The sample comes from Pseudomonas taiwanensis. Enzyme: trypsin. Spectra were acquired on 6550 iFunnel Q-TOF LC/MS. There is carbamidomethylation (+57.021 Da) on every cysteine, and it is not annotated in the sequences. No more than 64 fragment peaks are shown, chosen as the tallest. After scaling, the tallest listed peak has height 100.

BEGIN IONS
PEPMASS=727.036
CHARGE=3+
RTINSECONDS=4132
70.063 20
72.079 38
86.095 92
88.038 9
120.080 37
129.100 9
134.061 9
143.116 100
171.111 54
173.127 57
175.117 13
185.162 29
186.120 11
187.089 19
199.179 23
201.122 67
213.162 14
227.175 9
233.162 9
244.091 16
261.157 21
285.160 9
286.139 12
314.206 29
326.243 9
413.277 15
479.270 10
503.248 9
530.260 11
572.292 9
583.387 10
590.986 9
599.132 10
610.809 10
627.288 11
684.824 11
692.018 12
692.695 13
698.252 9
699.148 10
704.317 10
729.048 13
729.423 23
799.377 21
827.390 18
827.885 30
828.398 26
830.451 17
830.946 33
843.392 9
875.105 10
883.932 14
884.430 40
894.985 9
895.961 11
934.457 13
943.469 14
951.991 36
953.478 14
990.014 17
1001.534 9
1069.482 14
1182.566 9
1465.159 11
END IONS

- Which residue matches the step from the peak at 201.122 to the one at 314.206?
  Delta = 113.084; match: leucine or isoleucine (L/I) (residue mass 113.084).

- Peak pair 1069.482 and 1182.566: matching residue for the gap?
  The separation is 113.084, consistent with leucine or isoleucine (L/I) at residue mass 113.084.

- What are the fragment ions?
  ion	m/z
y1 +R	175.117
y5	627.288
y9	1069.482
y10 +L	1182.566
y12²⁺ +GE	684.824
y15²⁺ +GDI	827.390
y16²⁺ +L	883.932
y18²⁺ +LV	990.014
b2 +TV	201.122
b3 +L	314.206
b4 +V	413.277
b6 +LG	583.387
a2	173.127
internal LGD	286.139
internal LVL	326.243
immonium V	72.079
immonium L/I	86.095
y15²⁺+i	827.885

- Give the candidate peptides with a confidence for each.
  TVLVLGDIGELGQWAEEGHR, secure

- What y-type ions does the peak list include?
  y1, y5, y9, y10, y12, y15, y16 and y18.

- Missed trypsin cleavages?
  None were missed.